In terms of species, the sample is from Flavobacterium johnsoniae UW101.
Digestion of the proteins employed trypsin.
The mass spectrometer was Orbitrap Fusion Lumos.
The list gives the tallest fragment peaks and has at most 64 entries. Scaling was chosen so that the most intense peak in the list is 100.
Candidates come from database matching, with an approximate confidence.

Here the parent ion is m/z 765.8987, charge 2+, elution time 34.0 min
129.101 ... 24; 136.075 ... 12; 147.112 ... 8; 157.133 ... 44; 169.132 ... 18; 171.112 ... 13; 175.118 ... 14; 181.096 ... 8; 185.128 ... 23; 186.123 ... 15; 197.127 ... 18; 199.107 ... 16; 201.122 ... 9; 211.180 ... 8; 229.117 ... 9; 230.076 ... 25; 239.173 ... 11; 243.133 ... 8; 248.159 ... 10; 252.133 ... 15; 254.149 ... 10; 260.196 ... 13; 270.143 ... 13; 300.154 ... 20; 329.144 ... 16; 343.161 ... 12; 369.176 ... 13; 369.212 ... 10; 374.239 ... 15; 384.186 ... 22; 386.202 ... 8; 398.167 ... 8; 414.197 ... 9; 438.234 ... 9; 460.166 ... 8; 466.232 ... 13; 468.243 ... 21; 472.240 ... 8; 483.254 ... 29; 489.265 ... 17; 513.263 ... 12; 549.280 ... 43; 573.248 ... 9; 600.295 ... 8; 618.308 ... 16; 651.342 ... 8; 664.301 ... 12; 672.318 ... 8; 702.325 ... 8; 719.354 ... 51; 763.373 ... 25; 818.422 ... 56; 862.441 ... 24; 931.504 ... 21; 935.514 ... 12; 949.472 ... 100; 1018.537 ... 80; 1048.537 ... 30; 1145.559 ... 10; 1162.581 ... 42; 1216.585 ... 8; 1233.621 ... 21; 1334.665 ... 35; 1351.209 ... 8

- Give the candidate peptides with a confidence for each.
  ALDNVSIVTEDNLK (99%)

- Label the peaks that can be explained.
  129.101: y1-H2O, 147.112: y1, 157.133: a2, 185.128: b2, 260.196: y2, 300.154: b3, 329.144: internal-DNV, 343.161: internal-LDN, 374.239: y3, 386.202: a4, 414.197: b4, 460.166: internal-TEDN, 472.240: y4-NH3, 489.265: y4, 513.263: b5, 600.295: b6, 618.308: y5, 702.325: y6-NH3, 719.354: y6, 818.422: y7, 931.504: y8, 1018.537: y9

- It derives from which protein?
  Uncharacterized protein (Fjoh_3246, A5FEV3), residues 2213 to 2226.